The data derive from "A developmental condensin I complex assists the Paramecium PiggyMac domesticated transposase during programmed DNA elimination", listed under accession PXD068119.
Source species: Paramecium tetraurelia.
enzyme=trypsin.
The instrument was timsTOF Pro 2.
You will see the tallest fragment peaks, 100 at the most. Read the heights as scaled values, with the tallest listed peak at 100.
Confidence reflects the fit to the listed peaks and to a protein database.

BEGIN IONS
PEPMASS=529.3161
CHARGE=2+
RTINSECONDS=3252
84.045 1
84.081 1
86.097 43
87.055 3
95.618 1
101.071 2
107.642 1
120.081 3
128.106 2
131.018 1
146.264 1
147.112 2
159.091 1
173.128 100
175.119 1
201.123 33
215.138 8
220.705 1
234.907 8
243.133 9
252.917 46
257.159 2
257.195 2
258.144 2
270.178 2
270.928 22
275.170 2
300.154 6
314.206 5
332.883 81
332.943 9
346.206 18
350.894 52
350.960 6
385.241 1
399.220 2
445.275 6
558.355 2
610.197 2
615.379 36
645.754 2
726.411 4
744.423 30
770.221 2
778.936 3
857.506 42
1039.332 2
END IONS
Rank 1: SILEGLVAQK
Confidence: 99%
Formula: C47H84N12O15 | Precursor error: -0.2 ppm | Matched intensity: 59% | Bond coverage: 8 of 9 | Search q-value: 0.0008 | Neutral mass: 1056.618 Da | Order not fixed by the main ion series: S1-I2
Assignments: immonium E-18 at 84.045 | immonium K-17 at 84.081 | immonium L/I at 86.097 | immonium Q at 101.071 | y1 at 147.112 | a2 at 173.128 | b2 at 201.123 | LE-28 internal at 215.138 | LE internal at 243.133 | y2-18 at 257.159 | y2-17 at 258.144 | GLV internal at 270.178 | y2 at 275.170 | LEG internal at 300.154 | b3 at 314.206 | y3 at 346.206 | EGLV internal at 399.220 | y4 at 445.275 | y5 at 558.355 | y6 at 615.379 | y7-18 at 726.411 | y7 at 744.423 | y8 at 857.506